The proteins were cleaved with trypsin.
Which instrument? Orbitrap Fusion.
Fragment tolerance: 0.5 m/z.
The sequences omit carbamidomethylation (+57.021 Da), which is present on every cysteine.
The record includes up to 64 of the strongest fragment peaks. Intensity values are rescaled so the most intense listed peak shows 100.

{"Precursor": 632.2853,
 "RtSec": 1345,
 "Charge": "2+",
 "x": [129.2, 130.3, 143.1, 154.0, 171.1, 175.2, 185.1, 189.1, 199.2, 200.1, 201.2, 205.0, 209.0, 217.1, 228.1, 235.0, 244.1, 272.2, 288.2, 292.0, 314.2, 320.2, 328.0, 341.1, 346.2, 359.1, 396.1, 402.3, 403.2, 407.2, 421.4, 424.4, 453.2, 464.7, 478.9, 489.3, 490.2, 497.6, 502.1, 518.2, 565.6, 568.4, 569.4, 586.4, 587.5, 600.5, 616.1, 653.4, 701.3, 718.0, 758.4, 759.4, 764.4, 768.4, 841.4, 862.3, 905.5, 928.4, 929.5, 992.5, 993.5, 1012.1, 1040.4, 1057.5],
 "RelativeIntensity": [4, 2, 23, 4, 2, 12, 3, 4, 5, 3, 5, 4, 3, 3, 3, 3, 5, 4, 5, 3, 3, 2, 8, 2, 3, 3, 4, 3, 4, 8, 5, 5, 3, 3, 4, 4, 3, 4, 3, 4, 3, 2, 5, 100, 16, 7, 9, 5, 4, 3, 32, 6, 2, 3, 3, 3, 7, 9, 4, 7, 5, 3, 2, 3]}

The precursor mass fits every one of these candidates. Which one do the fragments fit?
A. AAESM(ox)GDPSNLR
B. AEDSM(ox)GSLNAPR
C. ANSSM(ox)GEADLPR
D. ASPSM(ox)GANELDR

Option A. A count of matched b and y ions gives 14 for A, 5 for B, 5 for C and 4 for D.

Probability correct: 99%
Peaks accounted for:
- 175.2: y(1) +R
- 288.2: y(2) +L
- 402.3: y(3) +N
- 489.3: y(4) +S
- 586.4: y(5) +P
- 701.3: y(6) +D
- 758.4: y(7) +G
- 905.5: y(8) +M(ox)
- 453.2: y(8)^2
- 992.5: y(9) +S
- 143.1: b(2) +AA
- 272.2: b(3) +E
- 359.1: b(4) +S
- 862.3: b(9)
- 568.4: y(5)-H2O
- 569.4: y(5)-NH3
- 244.1: a(3)
- 587.5: y(5) M+1
- 759.4: y(7) M+1
- 993.5: y(9) M+1